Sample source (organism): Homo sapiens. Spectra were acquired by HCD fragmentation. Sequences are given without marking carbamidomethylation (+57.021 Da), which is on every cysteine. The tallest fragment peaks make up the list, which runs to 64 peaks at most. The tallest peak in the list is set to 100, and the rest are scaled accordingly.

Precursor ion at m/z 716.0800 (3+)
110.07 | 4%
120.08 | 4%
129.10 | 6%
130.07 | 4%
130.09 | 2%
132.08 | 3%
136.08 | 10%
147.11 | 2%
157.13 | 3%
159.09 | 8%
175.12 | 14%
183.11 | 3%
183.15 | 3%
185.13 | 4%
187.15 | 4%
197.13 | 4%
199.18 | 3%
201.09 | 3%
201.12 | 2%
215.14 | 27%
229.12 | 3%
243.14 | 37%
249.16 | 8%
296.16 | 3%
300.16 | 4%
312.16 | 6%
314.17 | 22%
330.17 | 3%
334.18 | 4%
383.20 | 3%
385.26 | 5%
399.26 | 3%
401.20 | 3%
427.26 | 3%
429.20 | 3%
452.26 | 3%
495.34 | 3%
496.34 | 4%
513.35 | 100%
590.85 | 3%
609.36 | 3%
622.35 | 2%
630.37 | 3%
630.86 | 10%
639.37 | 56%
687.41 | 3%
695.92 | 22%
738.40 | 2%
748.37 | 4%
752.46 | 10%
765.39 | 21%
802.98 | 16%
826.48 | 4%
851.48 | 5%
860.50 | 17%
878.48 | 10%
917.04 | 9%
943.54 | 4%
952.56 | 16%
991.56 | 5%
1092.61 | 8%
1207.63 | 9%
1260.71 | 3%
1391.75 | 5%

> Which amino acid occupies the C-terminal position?
Residue: arginine (R).

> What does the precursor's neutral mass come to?
It is 2145.218 Da, since (m/z − 1.00728) × 3 gives that value.

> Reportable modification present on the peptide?
Modifications to report: none.

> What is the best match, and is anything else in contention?
LEALDTILPPTRPTDKPLR
How sure: 99%
Alternatives: nothing close

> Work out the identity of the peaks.
157.13,internal AL-CO
175.12,y1
185.13,internal AL
201.09,internal EA
201.12,internal LD-CO
215.14,a2
229.12,internal LD
243.14,b2
296.16,b3-H2O
300.16,internal ALD
312.16,internal LDT-H2O
314.17,b3
330.17,internal LDT
385.26,y3
399.26,a4
401.20,internal ALDT
427.26,b4
429.20,internal EALD
452.26,internal PPTR
495.34,y4-H2O
513.35,y4
590.85,y10++
630.37,y11-H2O++
630.86,y11-NH3++
639.37,y11++
695.92,y12++
738.40,b7-H2O
752.46,y13++
802.98,y14++
826.48,y7
860.50,y15++
917.04,y16++
943.54,y17-H2O++
952.56,y17++
1260.71,y11-NH3

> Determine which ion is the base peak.
m/z 513.35 is labelled y4, which refers to the last 4 residues (KPLR), charge 1+.

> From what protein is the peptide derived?
Elongation factor 1-alpha 2 (EEF1A2, Q05639), residues 229 to 247.

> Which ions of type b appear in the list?
b2, b3 and b4.